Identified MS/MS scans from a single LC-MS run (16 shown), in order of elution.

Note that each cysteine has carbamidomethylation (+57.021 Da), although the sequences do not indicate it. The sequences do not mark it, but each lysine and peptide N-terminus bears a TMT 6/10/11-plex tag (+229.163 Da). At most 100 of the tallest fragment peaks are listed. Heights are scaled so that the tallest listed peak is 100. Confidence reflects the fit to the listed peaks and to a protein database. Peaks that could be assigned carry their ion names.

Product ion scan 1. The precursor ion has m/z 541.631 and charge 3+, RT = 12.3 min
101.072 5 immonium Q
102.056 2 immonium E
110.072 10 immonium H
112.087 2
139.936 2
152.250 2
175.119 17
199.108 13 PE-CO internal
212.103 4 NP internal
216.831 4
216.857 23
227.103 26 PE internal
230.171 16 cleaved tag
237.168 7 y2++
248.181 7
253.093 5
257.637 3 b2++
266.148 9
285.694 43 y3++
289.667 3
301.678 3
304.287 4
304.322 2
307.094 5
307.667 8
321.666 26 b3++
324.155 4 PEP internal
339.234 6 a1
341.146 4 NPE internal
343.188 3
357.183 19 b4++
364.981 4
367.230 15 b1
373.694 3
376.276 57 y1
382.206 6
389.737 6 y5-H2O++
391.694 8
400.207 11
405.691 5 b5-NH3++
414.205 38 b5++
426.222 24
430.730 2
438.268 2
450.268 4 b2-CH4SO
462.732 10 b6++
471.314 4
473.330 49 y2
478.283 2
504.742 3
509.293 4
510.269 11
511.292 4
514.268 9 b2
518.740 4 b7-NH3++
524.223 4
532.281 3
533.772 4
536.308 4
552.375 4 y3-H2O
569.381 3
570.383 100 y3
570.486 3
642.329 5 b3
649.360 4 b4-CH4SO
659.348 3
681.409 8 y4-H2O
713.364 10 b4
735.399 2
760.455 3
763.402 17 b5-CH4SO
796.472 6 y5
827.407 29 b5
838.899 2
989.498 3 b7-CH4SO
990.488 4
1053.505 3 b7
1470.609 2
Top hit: HM[Oxidation]QANPEPPK
Certainty: high
Modifications: oxidation on M2
Share of listed intensity explained: 72%

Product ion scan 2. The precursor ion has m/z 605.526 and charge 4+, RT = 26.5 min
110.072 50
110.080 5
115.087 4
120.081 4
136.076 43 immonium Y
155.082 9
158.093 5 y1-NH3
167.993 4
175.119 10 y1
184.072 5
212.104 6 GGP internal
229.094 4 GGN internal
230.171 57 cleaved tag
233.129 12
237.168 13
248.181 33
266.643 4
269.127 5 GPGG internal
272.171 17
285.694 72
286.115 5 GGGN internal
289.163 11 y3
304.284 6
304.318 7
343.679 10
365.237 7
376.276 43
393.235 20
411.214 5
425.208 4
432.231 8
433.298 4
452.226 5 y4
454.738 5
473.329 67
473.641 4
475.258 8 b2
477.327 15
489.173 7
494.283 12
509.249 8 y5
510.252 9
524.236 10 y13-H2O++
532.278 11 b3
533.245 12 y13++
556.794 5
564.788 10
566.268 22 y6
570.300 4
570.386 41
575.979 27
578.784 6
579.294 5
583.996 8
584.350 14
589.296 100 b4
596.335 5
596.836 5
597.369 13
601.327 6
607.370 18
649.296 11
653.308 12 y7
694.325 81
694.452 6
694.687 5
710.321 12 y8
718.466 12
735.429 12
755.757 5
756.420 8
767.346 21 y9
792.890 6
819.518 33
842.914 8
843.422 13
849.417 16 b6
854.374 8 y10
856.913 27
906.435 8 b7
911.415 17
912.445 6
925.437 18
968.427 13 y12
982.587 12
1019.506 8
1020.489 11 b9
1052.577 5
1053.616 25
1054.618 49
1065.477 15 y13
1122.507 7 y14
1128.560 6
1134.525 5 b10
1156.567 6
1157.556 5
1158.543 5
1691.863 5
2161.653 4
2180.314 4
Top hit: NMGGPYGGGNYGPGGSGGSGGYGGR
Certainty: high
Modifications: only the fixed ones
Share of listed intensity explained: 30%

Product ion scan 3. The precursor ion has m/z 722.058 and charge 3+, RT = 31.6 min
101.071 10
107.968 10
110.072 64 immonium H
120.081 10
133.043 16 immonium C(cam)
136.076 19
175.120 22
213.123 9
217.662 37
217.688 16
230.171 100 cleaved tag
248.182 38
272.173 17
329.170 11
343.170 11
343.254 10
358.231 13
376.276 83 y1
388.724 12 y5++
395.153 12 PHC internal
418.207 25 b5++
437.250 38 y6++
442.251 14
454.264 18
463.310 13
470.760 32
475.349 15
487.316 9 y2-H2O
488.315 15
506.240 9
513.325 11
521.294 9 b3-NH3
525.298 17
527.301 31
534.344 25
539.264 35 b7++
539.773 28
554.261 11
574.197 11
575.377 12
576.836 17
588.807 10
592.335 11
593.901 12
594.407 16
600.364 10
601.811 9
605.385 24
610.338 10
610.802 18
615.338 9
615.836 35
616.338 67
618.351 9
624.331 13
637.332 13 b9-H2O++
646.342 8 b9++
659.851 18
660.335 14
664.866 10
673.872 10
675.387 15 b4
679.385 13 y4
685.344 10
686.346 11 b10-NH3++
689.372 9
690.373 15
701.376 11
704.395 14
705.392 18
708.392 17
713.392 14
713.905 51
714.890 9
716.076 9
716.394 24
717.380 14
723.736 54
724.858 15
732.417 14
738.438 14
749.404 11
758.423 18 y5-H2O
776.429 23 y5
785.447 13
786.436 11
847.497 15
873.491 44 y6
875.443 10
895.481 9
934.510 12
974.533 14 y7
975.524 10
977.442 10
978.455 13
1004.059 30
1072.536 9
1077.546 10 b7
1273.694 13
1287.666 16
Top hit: NPPHCLEITPPSSEK
Certainty: high
Modifications: only the fixed ones
Share of listed intensity explained: 30%

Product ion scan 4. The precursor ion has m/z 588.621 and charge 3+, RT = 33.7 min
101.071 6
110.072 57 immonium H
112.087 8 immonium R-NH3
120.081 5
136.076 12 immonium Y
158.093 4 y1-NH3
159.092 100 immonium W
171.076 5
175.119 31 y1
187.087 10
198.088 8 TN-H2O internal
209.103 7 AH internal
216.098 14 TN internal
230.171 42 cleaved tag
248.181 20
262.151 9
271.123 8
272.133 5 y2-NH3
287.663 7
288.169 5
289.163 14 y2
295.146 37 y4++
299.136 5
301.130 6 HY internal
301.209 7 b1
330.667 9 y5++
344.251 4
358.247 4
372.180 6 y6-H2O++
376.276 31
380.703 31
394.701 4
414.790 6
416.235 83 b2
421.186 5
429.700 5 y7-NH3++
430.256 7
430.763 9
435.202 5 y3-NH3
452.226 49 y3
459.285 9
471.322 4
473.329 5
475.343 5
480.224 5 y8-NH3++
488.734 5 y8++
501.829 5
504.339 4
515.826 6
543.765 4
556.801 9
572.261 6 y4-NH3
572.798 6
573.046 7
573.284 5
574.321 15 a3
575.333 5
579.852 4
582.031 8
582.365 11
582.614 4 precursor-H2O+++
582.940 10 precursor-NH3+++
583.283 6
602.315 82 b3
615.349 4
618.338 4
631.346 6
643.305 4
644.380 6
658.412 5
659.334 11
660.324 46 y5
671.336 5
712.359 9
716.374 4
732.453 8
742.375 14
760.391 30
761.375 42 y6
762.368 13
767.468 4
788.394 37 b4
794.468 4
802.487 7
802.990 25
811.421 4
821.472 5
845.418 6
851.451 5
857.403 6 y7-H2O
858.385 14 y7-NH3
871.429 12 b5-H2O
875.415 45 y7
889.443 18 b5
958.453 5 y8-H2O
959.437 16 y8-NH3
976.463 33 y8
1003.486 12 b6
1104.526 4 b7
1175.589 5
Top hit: ADWWTNTAHYNR
Certainty: high
Modifications: only the fixed ones
Share of listed intensity explained: 66%

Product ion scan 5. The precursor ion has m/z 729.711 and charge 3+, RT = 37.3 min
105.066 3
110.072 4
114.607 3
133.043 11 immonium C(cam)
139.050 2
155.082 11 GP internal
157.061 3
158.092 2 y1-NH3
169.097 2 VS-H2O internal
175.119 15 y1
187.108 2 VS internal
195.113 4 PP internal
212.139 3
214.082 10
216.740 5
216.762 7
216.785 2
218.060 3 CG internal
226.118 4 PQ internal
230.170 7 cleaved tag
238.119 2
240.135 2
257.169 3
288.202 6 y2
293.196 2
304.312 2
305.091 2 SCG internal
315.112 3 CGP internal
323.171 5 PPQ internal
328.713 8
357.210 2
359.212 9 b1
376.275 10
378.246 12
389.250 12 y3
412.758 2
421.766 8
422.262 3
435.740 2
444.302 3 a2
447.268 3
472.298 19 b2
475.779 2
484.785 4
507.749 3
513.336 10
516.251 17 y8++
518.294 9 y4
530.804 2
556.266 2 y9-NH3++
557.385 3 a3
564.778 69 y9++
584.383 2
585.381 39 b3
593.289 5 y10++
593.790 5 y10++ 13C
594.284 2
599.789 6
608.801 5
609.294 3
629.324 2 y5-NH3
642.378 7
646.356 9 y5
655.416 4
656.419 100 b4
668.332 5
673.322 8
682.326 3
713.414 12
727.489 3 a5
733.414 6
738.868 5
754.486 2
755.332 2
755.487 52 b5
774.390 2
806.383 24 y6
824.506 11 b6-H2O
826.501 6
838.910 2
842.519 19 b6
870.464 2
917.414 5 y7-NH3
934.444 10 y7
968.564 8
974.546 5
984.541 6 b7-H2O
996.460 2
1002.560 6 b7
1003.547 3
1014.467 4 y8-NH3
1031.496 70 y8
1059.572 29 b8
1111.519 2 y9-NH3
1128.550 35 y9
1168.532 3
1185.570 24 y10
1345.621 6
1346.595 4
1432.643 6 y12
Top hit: EIIAVSCGPPQCQETIR
Certainty: high
Modifications: only the fixed ones
Share of listed intensity explained: 74%
Likely co-fragmented peptide: FLQDHGSDSFLAEHK/3 at m/z 730.39, with y1 376.275, y2 513.336, y3 642.378, y4 713.414, b4 733.414, y5 826.501, b5 870.464

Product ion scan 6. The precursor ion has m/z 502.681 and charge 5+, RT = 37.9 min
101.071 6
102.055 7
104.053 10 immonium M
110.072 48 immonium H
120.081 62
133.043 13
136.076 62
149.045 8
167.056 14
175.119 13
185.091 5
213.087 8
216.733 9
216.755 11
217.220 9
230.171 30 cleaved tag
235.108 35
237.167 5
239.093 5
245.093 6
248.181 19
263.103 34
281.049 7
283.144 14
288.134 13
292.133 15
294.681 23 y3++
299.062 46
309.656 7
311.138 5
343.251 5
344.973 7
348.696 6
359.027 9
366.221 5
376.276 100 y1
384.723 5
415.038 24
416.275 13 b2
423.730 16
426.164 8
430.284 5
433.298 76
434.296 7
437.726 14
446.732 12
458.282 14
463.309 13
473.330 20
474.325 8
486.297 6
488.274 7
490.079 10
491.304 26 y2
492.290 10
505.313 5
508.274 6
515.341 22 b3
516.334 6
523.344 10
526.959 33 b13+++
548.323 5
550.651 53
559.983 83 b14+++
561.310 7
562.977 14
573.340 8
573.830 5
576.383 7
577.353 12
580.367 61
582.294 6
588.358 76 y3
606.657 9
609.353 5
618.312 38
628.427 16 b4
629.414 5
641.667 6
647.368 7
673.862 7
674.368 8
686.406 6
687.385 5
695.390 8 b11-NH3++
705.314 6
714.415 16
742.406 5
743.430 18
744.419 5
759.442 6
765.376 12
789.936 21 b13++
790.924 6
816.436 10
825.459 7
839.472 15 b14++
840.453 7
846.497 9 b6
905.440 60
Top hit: SVVLMSHLGRPDGVPM[Oxidation]PDK
Certainty: high
Modifications: oxidation on M16
Share of listed intensity explained: 31%

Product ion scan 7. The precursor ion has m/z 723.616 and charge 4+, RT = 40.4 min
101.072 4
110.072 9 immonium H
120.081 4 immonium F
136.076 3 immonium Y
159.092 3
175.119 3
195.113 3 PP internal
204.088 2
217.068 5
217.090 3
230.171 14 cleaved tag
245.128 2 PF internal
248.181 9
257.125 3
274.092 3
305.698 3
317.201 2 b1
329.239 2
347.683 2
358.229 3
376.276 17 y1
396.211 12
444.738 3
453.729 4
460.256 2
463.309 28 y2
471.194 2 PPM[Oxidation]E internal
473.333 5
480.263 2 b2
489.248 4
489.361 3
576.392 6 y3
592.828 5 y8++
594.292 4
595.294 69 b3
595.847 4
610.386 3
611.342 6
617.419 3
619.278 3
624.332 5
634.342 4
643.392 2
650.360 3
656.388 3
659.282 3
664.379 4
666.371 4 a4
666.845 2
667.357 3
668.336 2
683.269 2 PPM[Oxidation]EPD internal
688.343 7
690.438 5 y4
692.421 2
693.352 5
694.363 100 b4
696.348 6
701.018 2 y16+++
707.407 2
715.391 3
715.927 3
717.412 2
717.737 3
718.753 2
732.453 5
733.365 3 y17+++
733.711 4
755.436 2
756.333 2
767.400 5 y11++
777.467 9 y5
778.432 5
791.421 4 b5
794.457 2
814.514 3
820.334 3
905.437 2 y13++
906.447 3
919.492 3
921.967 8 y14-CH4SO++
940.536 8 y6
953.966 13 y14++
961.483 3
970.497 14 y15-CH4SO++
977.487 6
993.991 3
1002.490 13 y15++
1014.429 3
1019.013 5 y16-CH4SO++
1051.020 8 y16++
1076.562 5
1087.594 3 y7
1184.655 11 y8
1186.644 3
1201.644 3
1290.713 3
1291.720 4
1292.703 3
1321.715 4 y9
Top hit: SYDVPPPPM[Oxidation]EPDHPFYSNISK
Certainty: high
Modifications: oxidation on M9
Share of listed intensity explained: 62%

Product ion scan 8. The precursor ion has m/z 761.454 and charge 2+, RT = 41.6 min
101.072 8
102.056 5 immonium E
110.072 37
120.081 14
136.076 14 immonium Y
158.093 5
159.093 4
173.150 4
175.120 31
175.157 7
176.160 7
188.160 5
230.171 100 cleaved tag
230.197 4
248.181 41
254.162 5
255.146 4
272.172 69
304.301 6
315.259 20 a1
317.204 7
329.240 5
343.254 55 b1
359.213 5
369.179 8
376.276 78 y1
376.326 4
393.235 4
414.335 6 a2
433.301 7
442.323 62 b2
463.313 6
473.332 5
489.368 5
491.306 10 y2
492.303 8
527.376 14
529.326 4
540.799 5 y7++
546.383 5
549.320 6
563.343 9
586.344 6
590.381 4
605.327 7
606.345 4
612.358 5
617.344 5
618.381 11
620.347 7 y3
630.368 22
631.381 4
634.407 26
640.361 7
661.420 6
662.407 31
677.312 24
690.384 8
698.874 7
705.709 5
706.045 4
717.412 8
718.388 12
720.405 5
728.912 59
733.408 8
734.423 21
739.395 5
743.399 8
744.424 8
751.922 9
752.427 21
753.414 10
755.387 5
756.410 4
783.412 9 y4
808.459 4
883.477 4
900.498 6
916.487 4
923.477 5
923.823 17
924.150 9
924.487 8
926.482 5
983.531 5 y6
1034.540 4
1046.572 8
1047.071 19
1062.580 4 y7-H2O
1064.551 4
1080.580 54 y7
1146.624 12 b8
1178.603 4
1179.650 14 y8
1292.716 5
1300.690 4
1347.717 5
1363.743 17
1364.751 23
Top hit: IVPTVYEDK
Certainty: high
Modifications: only the fixed ones
Share of listed intensity explained: 34%

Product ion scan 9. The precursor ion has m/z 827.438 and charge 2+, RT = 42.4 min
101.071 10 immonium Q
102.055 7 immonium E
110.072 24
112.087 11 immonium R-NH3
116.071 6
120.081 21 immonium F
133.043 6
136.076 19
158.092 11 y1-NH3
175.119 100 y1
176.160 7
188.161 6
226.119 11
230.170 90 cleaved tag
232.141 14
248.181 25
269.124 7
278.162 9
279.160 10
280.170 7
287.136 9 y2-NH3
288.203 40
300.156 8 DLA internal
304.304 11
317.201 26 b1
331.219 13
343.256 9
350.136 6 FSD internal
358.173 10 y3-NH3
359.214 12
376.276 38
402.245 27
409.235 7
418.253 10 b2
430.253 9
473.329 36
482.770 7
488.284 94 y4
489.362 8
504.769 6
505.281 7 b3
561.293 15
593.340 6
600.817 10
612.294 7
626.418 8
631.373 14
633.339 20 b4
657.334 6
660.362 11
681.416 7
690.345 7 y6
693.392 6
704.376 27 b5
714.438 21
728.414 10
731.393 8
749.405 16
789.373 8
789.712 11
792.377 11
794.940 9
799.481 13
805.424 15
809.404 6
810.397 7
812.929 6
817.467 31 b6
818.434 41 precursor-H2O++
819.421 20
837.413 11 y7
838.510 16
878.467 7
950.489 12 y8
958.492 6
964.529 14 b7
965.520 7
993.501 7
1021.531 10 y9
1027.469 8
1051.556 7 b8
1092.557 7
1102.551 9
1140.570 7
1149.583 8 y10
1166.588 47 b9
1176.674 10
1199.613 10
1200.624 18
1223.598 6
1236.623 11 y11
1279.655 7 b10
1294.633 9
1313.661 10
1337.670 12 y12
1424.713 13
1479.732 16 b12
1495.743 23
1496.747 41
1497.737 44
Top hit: STSQALFSDLAER
Certainty: high
Modifications: only the fixed ones
Share of listed intensity explained: 44%
Likely co-fragmented peptide: EAMVAFCNAAIAR/2 at m/z 826.93, with b2 430.253, b3 561.293, b4 660.362, b5 731.393, b6 878.467, y10 1092.557, y11 1223.598, y12 1294.633

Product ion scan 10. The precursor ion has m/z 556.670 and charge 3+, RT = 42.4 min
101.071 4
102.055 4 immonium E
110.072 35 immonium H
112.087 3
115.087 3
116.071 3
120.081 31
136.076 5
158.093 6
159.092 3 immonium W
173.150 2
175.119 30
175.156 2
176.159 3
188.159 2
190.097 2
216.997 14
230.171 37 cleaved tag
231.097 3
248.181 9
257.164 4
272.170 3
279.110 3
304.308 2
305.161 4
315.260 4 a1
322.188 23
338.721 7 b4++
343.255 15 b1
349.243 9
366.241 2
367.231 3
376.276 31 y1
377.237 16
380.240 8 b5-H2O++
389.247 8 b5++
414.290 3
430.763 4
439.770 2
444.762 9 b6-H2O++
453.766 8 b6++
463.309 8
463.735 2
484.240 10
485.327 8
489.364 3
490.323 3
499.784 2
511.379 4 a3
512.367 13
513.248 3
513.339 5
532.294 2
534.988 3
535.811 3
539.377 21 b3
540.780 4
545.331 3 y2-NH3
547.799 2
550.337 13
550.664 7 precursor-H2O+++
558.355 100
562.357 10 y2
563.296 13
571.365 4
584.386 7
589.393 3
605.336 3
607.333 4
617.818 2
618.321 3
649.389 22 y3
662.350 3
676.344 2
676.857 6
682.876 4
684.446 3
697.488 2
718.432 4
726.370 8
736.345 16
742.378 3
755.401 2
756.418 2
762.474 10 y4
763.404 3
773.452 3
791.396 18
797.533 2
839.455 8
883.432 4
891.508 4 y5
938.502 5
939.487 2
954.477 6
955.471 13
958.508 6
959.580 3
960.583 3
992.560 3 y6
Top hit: LPVHTEISWK
Certainty: high
Modifications: only the fixed ones
Share of listed intensity explained: 31%
Likely co-fragmented peptide: FPMGEFR/2 at m/z 556.79, with y1 175.119, y2 322.188, b3 605.336, b4 662.350, y6 736.345, b5 791.396

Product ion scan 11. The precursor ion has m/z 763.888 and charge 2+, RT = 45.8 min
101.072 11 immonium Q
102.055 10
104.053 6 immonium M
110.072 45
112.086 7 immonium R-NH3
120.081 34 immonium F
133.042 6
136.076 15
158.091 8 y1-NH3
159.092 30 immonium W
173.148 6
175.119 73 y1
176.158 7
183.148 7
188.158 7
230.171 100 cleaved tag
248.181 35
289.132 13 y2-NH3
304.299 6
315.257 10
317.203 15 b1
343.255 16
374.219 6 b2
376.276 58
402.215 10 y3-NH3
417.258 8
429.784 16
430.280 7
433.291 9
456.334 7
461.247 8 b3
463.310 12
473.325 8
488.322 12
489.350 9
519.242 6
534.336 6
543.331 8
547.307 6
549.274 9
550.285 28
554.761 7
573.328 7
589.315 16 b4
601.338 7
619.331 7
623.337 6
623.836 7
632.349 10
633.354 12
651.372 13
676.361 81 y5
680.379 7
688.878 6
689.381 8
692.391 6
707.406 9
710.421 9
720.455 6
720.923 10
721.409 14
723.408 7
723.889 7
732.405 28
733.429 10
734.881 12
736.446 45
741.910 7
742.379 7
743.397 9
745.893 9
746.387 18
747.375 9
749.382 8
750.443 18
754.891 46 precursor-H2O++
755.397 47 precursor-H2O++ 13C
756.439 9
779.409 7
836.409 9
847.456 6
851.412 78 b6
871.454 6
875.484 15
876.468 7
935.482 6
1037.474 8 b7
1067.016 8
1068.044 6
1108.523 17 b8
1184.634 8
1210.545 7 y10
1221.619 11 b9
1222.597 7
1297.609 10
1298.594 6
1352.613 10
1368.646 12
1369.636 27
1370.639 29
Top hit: SGSQFDWALMR
Certainty: high
Modifications: only the fixed ones
Share of listed intensity explained: 41%

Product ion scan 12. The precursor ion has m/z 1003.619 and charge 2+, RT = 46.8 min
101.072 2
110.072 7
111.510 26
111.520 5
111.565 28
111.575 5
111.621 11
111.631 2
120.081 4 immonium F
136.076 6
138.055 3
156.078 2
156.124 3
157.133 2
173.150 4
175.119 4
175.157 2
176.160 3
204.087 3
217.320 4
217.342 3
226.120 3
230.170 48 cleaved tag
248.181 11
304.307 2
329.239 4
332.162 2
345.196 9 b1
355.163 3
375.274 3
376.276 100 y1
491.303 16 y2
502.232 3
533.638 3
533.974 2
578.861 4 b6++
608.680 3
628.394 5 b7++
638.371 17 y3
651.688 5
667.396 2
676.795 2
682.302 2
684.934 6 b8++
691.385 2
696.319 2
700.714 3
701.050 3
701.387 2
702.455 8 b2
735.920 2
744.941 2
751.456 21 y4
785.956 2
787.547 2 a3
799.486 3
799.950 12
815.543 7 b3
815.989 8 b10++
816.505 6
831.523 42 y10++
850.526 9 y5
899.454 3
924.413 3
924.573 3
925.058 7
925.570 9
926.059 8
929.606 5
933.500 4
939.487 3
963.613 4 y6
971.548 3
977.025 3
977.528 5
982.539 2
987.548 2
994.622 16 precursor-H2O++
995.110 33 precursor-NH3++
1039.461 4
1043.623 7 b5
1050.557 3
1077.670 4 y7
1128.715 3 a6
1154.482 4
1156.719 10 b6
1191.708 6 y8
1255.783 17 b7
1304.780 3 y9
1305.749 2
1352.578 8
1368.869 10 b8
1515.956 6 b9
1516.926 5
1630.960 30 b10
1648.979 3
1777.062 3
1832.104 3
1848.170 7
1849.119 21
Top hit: DKLNNLVLFDK
Certainty: high
Modifications: only the fixed ones
Share of listed intensity explained: 57%

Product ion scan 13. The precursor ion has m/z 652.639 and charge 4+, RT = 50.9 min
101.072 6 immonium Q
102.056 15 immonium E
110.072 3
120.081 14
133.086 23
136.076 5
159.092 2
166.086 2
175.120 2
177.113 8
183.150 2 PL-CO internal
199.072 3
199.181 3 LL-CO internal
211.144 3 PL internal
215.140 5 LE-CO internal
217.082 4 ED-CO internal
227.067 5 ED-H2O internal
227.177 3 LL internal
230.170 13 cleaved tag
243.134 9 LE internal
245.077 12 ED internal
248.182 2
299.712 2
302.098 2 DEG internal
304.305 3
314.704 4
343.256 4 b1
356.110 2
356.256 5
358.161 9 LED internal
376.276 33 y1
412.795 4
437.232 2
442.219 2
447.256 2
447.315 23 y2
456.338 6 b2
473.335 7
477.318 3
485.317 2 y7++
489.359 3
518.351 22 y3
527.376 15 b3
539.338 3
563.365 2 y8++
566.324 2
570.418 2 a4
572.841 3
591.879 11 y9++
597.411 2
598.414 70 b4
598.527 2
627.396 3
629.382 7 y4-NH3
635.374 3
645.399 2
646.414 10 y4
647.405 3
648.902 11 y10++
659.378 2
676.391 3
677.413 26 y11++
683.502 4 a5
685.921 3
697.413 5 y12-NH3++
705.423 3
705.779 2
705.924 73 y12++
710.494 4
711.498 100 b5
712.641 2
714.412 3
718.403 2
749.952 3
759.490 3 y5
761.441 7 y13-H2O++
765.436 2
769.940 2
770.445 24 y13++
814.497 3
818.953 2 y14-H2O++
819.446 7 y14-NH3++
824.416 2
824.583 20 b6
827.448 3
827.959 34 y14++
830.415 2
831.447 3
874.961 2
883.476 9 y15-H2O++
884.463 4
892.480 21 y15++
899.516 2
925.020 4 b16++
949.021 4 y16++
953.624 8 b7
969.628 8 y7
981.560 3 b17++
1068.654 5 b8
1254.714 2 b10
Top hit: LLAALLEDEGGNGRPLLQAAK
Certainty: high
Modifications: only the fixed ones
Share of listed intensity explained: 79%

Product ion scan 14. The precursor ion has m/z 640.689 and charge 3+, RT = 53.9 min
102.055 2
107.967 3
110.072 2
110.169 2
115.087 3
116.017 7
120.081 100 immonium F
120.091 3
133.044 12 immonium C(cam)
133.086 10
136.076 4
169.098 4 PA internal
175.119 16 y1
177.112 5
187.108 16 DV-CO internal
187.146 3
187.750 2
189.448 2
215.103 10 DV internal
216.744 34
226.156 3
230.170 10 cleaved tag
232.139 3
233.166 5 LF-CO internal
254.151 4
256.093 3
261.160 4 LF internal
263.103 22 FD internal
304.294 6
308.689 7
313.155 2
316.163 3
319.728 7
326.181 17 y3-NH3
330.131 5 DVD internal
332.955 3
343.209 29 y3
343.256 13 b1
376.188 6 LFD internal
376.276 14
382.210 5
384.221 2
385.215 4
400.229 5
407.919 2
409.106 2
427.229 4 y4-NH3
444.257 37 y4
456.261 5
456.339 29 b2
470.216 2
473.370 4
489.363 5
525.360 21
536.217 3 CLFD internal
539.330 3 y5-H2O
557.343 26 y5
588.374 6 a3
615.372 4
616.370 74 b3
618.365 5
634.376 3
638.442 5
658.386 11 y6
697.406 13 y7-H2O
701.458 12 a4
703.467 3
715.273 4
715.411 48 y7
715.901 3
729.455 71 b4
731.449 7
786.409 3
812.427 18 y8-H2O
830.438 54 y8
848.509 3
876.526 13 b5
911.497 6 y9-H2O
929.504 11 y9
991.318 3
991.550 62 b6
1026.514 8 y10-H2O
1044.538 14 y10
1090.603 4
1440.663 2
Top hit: ILCLFDVDGTLTPAR
Certainty: high
Modifications: only the fixed ones
Share of listed intensity explained: 76%

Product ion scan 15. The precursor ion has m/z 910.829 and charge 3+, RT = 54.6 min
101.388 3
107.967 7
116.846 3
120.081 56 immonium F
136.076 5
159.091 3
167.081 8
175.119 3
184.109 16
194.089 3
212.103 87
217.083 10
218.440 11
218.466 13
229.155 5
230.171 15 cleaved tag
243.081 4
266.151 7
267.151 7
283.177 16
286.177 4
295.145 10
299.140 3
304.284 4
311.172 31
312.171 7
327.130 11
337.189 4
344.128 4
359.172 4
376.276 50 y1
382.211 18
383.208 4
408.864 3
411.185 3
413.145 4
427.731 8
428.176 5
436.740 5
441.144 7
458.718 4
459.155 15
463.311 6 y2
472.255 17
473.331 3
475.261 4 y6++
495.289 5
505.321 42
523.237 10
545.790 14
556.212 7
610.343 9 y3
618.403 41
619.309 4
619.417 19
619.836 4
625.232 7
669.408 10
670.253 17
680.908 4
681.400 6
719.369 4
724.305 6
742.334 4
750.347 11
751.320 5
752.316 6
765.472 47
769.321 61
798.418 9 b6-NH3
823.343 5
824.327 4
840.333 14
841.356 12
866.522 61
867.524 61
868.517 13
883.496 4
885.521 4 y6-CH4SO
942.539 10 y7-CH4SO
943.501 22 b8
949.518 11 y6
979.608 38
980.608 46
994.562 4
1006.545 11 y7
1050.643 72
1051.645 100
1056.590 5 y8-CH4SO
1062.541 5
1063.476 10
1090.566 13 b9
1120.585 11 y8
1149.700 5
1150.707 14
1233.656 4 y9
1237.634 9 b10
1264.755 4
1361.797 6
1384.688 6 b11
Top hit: AVANETGAFFFLINGPEIM[Oxidation]SK
Certainty: high
Modifications: oxidation on M19
Share of listed intensity explained: 18%

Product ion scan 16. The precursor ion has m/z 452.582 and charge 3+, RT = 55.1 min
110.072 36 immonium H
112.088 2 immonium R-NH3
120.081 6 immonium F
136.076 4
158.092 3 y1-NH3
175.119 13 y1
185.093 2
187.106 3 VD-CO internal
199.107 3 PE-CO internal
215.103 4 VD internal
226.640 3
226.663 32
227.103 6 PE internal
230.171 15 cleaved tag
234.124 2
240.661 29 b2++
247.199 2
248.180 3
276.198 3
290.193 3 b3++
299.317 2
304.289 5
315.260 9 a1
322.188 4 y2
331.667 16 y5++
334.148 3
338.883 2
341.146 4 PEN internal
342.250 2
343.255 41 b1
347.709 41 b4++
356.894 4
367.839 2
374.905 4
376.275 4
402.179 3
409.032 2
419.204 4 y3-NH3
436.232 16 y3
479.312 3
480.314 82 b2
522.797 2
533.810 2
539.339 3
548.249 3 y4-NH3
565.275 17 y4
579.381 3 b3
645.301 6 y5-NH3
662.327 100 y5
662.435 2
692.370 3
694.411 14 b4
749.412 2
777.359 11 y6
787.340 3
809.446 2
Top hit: LHVDPENFR
Certainty: high
Modifications: only the fixed ones
Share of listed intensity explained: 82%

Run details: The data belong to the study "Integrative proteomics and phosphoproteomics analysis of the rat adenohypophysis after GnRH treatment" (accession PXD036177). Origin (species): Rattus norvegicus. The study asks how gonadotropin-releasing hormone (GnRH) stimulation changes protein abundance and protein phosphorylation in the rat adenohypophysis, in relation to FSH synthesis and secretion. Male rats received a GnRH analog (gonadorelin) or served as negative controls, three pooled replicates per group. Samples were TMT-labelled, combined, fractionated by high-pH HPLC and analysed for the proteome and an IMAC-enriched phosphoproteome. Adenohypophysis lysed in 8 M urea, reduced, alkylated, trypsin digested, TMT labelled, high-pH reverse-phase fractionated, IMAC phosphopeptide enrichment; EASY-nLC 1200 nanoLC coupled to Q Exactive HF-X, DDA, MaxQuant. Conditions of this sample: material: adenohypophysis; multiplexed conditions: negative control and GnRH (gonadorelin) treated. Protein digestion was performed with trypsin. Fragmentation type: HCD.